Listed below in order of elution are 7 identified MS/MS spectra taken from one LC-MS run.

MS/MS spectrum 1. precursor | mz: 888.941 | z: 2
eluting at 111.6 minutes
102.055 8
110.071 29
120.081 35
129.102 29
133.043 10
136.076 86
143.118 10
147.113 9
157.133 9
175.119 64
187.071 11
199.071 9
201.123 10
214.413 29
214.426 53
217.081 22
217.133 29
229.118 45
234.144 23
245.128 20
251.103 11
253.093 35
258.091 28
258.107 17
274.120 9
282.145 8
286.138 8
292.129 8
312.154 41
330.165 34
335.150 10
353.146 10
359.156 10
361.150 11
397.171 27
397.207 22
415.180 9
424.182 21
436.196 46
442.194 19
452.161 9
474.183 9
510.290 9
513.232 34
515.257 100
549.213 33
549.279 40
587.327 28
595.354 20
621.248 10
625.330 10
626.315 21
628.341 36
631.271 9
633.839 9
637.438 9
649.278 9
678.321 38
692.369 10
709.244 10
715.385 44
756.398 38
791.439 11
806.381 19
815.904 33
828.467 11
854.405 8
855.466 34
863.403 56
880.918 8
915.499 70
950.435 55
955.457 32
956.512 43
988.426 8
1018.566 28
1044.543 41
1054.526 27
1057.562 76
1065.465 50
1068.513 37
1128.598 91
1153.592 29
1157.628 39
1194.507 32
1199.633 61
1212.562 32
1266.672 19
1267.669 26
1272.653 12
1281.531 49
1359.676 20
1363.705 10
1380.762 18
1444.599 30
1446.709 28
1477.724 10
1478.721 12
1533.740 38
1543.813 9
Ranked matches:
1. EGLDYAATTVQLPGGER (confidence 99%)
Modifications: none
Share of listed intensity explained: 30%
Identified fragments: a1 (102.06) | imm. Y (136.08) | y1 (175.12) | b2 (187.07) | b3-H2O (282.15) | int. GLD (286.14) | b4-H2O (397.17) | b4 (415.18) | y5 (515.26) | y6 (628.34) | b6-H2O (631.27) | b6 (649.28) | y7 (756.40) | y16-NH3^2 (815.90) | y8 (855.47) | y9 (956.51) | y10 (1057.56) | y11 (1128.60) | y12 (1199.63) | b13 (1359.68) | y14 (1477.72) | y14 isotope (1478.72)

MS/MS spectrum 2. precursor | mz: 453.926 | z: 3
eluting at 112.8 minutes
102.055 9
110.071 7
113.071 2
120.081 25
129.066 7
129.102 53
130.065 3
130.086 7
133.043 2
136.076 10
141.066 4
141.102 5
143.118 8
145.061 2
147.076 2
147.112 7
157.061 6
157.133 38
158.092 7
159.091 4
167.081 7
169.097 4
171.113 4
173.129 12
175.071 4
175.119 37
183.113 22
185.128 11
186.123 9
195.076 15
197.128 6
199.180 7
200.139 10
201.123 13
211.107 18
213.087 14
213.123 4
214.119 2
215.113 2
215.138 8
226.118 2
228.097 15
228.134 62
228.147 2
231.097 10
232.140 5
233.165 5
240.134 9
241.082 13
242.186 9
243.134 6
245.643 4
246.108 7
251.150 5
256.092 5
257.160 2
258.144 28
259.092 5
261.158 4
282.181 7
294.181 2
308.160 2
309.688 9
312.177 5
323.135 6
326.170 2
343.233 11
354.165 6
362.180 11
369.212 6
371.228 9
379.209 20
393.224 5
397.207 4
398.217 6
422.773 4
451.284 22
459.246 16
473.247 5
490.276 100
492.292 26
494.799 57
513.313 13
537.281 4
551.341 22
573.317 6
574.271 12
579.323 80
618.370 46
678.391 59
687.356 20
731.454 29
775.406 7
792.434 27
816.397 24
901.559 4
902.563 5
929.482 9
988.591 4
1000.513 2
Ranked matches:
1. EELSGLIKPAFR (confidence 99%)
Modifications: none
Share of listed intensity explained: 35%
Identified fragments: a1 (102.06) | imm. F (120.08) | y1-NH3 (158.09) | y1 (175.12) | a2 (231.10) | int. LSG-H2O (240.13) | b2-H2O (241.08) | y4^2 (245.64) | int. LSG (258.14) | b2 (259.09) | y5^2 (309.69) | b3-H2O (354.17) | int. LSGL (371.23) | y3 (393.22) | y7^2 (422.77) | y8^2 (451.28) | y4-NH3 (473.25) | y4 (490.28) | y9^2 (494.80) | y10^2 (551.34) | y5 (618.37) | y6 (731.45) | y8 (901.56) | y9 (988.59)

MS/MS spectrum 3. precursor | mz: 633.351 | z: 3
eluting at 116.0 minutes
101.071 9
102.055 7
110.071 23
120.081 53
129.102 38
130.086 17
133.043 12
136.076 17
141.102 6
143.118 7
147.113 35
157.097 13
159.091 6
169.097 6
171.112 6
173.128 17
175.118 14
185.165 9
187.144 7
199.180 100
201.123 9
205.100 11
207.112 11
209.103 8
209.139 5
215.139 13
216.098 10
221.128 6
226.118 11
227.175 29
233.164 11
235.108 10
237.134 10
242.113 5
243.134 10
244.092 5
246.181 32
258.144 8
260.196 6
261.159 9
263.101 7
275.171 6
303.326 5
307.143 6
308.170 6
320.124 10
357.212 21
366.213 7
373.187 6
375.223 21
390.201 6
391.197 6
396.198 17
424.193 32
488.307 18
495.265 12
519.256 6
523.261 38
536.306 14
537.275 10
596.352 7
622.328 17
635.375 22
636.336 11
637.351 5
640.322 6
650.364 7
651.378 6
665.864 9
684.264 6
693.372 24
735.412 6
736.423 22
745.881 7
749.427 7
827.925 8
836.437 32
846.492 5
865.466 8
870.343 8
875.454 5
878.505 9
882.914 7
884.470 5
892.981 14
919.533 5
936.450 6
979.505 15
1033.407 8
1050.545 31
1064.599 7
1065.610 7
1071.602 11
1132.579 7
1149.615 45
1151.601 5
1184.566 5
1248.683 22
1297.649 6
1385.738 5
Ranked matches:
1. ILTNAHVVANETFIEVK (confidence 99%)
Modifications: none
Share of listed intensity explained: 62%
Identified fragments: imm. E (102.06) | imm. H (110.07) | imm. F (120.08) | y1-H2O (129.10) | y1-NH3 (130.09) | int. VA-CO (143.12) | y1 (147.11) | int. VA (171.11) | int. LT-CO (187.14) | a2 (199.18) | int. AH (209.10) | int. HV-CO (209.14) | int. LT (215.14) | int. TN (216.10) | b2 (227.18) | int. FI-CO (233.16) | int. HV (237.13) | int. IE (243.13) | int. NE (244.09) | y2 (246.18) | int. FI (261.16) | int. AHV (308.17) | y3-H2O (357.21) | b7-H2O^2 (366.21) | y3 (375.22) | int. FIE (390.20) | int. TNAH (424.19) | y4 (488.31) | y5 (635.38) | b6 (650.36) | y12^2 (693.37) | y6 (736.42) | b7 (749.43) | y15-NH3^2 (827.93) | y15^2 (836.44) | y7 (865.47) | y16-NH3^2 (884.47) | y16^2 (892.98) | b9 (919.53) | y8 (979.51) | y9 (1050.55) | y10-NH3 (1132.58) | y10 (1149.62) | y11 (1248.68) | y12 (1385.74)

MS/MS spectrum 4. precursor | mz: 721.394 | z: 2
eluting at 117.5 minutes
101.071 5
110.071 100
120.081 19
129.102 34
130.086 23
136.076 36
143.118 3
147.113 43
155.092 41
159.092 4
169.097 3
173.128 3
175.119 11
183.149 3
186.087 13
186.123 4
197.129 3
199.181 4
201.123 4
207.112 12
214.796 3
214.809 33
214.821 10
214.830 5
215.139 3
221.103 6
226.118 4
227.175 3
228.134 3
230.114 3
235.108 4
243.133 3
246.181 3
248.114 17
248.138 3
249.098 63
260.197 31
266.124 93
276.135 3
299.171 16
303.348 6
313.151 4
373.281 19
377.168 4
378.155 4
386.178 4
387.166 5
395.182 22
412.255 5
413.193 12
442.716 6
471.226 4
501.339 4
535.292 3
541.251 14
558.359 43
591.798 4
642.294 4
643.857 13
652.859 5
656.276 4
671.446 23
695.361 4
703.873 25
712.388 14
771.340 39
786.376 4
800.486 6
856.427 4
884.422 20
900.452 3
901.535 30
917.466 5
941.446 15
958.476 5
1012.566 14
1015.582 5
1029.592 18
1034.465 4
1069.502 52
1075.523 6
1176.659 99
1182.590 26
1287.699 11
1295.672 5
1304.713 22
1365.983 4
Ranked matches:
1. HQFQTEIGQLLK (confidence 99%)
Modifications: none
Share of listed intensity explained: 78%
Identified fragments: imm. Q (101.07) | imm. H (110.07) | imm. F (120.08) | y1-H2O (129.10) | y1-NH3 (130.09) | y1 (147.11) | int. GQ (186.09) | int. LL-CO (199.18) | int. EI-CO (215.14) | int. LL (227.18) | int. QT (230.11) | int. EI (243.13) | b2-H2O (248.11) | int. QF-CO (248.14) | b2-NH3 (249.10) | y2 (260.20) | b2 (266.12) | int. QF (276.14) | int. IGQ (299.17) | y3 (373.28) | b6-H2O^2 (377.17) | b6^2 (386.18) | b3-H2O (395.18) | int. IGQL (412.26) | b3 (413.19) | b7^2 (442.72) | b8^2 (471.23) | y4 (501.34) | b4 (541.25) | y5 (558.36) | b10^2 (591.80) | b5 (642.29) | y11-H2O^2 (643.86) | y11^2 (652.86) | y6 (671.45) | p-H2O^2 (712.39) | b6 (771.34) | y7 (800.49) | a7 (856.43) | b7 (884.42) | y8 (901.54) | b8 (941.45) | y9-NH3 (1012.57) | y9 (1029.59) | b9 (1069.50) | y10 (1176.66) | b10 (1182.59) | y11-NH3 (1287.70) | b11 (1295.67) | y11 (1304.71)

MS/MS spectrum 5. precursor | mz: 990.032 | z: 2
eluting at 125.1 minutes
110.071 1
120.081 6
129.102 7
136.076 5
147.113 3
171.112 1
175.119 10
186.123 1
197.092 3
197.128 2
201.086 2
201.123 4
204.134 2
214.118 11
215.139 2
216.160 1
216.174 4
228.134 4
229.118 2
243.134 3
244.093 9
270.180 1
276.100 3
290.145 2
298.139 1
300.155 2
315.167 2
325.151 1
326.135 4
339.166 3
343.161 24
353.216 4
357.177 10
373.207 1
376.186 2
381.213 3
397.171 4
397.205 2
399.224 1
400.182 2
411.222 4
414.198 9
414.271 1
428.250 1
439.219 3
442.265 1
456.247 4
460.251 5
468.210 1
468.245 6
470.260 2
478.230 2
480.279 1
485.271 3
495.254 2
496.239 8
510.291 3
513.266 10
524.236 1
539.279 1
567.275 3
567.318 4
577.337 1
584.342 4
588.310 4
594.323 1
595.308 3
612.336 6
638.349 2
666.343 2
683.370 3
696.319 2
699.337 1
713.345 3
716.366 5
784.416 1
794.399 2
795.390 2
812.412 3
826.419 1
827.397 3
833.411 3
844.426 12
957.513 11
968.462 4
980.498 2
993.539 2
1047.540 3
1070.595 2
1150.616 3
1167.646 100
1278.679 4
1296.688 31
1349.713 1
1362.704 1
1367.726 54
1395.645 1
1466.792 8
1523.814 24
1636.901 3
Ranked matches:
1. VNELGVAEPIIQQQGLDR (confidence 98%)
Modifications: none
Share of listed intensity explained: 81%
Identified fragments: int. LG (171.11) | y1 (175.12) | a2 (186.12) | b2-NH3 (197.09) | int. AE (201.09) | int. LD-CO (201.12) | b2 (214.12) | int. EL-CO (215.14) | int. GVA (228.13) | int. LD (229.12) | int. EL (243.13) | int. NE (244.09) | int. LGV (270.18) | y2 (290.15) | int. AEP (298.14) | int. ELG (300.16) | a3 (315.17) | b3-H2O (325.15) | b3-NH3 (326.14) | int. NEL-H2O (339.17) | b3 (343.16) | int. NEL (357.18) | int. VAEP (397.21) | int. ELGV (399.22) | int. AEPI (411.22) | int. NELG (414.20) | a4 (428.25) | b4-NH3 (439.22) | b4 (456.25) | y4 (460.25) | a5 (485.27) | b5-H2O (495.25) | b5-NH3 (496.24) | b5 (513.27) | a6 (584.34) | y5 (588.31) | b6-H2O (594.32) | b6-NH3 (595.31) | b6 (612.34) | b7-NH3 (666.34) | b7 (683.37) | y6-NH3 (699.34) | y6 (716.37) | a8 (784.42) | b8-H2O (794.40) | b8-NH3 (795.39) | b8 (812.41) | y7-H2O (826.42) | y7-NH3 (827.40) | y7 (844.43) | y8 (957.51) | y9 (1070.60) | y10-NH3 (1150.62) | y10 (1167.65) | y11-H2O (1278.68) | y11 (1296.69) | y12-H2O (1349.71) | y12 (1367.73) | y13 (1466.79) | y14 (1523.81) | y15 (1636.90)

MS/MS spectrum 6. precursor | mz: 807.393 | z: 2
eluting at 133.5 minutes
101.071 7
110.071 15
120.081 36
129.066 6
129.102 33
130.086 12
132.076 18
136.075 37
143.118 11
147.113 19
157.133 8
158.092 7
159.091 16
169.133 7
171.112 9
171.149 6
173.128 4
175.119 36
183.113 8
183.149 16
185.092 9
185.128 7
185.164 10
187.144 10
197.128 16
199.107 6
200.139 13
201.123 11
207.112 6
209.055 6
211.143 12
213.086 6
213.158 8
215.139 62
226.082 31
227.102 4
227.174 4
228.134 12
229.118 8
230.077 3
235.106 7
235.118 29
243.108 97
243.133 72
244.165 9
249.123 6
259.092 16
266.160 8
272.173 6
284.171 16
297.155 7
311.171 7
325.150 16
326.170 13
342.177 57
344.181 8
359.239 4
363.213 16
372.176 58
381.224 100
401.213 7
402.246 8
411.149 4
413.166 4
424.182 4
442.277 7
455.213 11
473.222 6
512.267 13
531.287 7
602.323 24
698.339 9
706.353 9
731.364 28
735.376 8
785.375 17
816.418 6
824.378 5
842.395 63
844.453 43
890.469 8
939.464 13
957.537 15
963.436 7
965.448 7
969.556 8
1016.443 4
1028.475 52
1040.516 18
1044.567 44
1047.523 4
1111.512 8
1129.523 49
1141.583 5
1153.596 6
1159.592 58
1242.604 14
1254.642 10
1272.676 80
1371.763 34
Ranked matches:
1. LEELTWGSWMPHK (confidence 99%)
Modifications: none
Share of listed intensity explained: 37%
Identified fragments: imm. H (110.07) | y1-H2O (129.10) | y1-NH3 (130.09) | y1 (147.11) | imm. W (159.09) | a2 (215.14) | b2 (243.13) | y2-H2O (266.16) | y2 (284.17) | a3 (344.18) | y3-H2O (363.21) | b3 (372.18) | y3 (381.22) | int. EELT (473.22) | y4 (512.27) | y5 (698.34) | y6 (785.38) | y7-H2O (824.38) | y7 (842.40) | y8 (1028.48) | y9-H2O (1111.51) | y9 (1129.52) | y10 (1242.60)

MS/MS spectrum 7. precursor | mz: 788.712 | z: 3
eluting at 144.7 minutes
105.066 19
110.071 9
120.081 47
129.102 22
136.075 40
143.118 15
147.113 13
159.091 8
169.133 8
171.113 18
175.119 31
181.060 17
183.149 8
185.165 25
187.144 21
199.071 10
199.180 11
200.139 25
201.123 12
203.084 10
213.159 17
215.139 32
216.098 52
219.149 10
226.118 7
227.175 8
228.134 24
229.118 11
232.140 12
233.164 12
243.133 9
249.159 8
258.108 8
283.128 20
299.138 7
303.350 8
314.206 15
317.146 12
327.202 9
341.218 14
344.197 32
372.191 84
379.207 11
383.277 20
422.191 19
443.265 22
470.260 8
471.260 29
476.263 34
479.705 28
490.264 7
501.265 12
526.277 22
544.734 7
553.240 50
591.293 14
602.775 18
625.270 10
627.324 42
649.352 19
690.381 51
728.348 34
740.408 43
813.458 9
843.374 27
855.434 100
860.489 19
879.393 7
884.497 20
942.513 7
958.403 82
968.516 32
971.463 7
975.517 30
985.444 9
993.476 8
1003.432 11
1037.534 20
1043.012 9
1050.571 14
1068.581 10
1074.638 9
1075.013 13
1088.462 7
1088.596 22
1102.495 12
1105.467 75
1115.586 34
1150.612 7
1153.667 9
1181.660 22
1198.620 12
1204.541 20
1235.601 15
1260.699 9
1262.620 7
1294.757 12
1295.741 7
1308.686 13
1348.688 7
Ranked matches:
1. SQTGEQKDEVM[+15.9949]FIDLTFFGR (confidence 99%)
Modifications: oxidation on M11
Share of listed intensity explained: 26%
Identified fragments: imm. F (120.08) | y1 (175.12) | b2-NH3 (199.07) | b2 (216.10) | y2 (232.14) | b3-H2O (299.14) | b3 (317.15) | y3 (379.21) | y4 (526.28) | b11^2 (625.27) | y5 (627.32) | y6 (740.41) | y7 (855.43) | y8 (968.52) | b9 (1003.43) | y18-CH4SO^2 (1043.01) | y18^2 (1075.01) | b10 (1102.50) | y9 (1115.59) | y10-CH4SO (1198.62) | y10 (1262.62)

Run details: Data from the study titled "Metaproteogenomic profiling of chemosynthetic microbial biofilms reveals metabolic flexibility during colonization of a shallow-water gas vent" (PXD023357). Metaproteogenomic study of filamentous chemosynthetic microbial biofilms at a shallow-water CO2/H2S gas vent, comparing a young biofilm (grown 4 days on glass slides) with an established filament community on rocks. One sample of each stage was analysed by label-free metaproteomics, with metagenomes used for protein identification. Sample details: organism: microbial mat metagenome (Epsilon- and Gammaproteobacteria); material: filamentous microbial biofilm; setting: shallow-water marine gas vent, about 3 m depth; extract: total protein, Laemmli buffer and urea, in-gel trypsin digest; method: label-free nanoLC-MS/MS, C18, Q Exactive HF, data-dependent acquisition. Digestion enzyme: trypsin.